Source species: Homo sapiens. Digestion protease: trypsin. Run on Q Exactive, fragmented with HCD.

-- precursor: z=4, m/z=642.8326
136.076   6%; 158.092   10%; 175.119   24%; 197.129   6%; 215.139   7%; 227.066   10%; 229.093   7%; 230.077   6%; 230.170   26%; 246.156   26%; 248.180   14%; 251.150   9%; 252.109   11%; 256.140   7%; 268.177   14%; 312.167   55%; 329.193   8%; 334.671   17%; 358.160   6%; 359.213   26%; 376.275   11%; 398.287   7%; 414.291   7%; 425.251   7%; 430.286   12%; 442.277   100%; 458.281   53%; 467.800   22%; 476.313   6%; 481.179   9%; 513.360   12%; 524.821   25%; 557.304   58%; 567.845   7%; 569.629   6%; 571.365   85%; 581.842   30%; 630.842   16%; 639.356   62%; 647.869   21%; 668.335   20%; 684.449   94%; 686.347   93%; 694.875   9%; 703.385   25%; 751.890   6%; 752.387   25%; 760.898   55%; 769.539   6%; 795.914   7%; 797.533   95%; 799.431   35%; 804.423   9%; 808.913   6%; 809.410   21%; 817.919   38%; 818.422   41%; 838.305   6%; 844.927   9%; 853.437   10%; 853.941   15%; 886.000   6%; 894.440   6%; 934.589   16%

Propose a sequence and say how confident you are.
(tmt)-EVLLLHNNDQDNALEDLM(ox)AR
Estimated confidence: 90%
Other candidates: none

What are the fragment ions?
y4-CH4SO (442.277), b5 (797.533), b4 (684.449), y6-CH4SO (686.347), b3 (571.365), b9++ (639.356), y5-CH4SO (557.304), b11++ (760.898), b2 (458.281), b12++ isotope (818.422), b12++ (817.919), y7-CH4SO (799.431), b8++ (581.842), y2 (246.156), b1 (359.213), tag ion (230.170), b10++ (703.385), b11-NH3++ (752.387), b7++ (524.821), y1 (175.119), b6++ (467.800), b12-NH3++ (809.410), b6 (934.589), b9-NH3++ (630.842), b13++ isotope (853.941), a2 (430.286), HN internal (252.109), y1-NH3 (158.092), b13++ (853.437), HNND internal (481.179), b13-NH3++ (844.927), b10-NH3++ (694.875), LH internal (251.150), y3-CH4SO (329.193), NN internal (229.093), ND internal (230.077), b11-H2O++ (751.890), LED internal (358.160), a5 (769.539), b12-H2O++ (808.913)

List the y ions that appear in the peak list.
y1 and y2.

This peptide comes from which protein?
Ubiquitin-associated protein 1 (UBAP1, Q9NZ09), residues 479 to 498.

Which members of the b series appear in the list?
b1, b2, b3, b4, b5, b6, b7, b8, b9, b10, b11, b12 and b13.

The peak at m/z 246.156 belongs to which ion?
The peak at m/z 246.156 is the ion y2, which here means the last 2 residues (AR), charge 1+.